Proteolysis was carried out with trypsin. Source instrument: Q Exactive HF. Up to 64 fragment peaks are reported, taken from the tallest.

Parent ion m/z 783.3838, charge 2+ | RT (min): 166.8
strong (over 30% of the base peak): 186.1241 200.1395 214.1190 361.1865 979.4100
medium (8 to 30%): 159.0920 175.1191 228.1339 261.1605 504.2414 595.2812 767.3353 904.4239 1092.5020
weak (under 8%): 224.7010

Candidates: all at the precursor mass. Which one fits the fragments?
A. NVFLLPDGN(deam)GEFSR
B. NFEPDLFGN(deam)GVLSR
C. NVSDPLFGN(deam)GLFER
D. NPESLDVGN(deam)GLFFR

Candidate A. Per candidate, the matched b and y ions number 7 for A, 1 for B, 2 for C and 1 for D.

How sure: firm, 98%
Fragment assignments:
y_1 175.1191
a_2 186.1241
b_2 214.1190
internal FL 261.1605
b_3 361.1865
y_5 595.2812
y_7 767.3353
y_9 979.4100
y_10 1092.5020